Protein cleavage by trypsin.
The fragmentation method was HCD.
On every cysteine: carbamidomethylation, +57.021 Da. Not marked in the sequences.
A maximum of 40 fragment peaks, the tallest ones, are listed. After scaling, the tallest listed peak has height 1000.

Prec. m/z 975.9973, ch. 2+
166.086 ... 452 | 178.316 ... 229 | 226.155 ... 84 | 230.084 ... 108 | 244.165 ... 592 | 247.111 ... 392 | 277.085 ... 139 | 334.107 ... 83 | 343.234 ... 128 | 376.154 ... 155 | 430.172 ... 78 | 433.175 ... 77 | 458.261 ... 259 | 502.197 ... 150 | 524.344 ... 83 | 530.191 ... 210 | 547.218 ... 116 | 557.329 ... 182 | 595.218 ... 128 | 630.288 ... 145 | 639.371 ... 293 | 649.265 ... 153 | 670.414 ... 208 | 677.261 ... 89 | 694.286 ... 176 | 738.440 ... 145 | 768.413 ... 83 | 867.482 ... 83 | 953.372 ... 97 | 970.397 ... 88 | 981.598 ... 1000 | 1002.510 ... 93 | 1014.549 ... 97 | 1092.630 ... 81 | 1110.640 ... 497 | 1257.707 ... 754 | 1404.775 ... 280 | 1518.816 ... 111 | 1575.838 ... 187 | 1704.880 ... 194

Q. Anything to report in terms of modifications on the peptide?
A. Yes. Modification list: oxidation on M2.

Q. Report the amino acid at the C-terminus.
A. K, that is, lysine.

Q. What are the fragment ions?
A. y2+ +PK (244.165), y3+ +V (343.234), y4+ +D (458.261), y5+ +V (557.329), y6+ +L (670.414), y9+ +PTI (981.598), y10+ +E (1110.640), y11+ +F (1257.707), y12+ +F (1404.775), y13+ +N (1518.816), y14+ +G (1575.838), y15+ +E (1704.880), b2+ +VM[Oxidation] (247.111), b3+ +E (376.154), b4+ +G (433.175), b5+ +N (547.218), b6+ +F (694.286), b8+ +FE (970.397), y2-H2O+ (226.155), y10-H2O+ (1092.630), b5-NH3+ (530.191), b6-CH4SO+ (630.288), b6-NH3+ (677.261), b8-NH3+ (953.372), internal-M[Oxidation]E (277.085), internal-M[Oxidation]EG (334.107), internal-PTILV (524.344), internal-PTILVD (639.371)

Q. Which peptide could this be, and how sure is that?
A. VM[Oxidation]EGNFFEPTILVDVPK 99%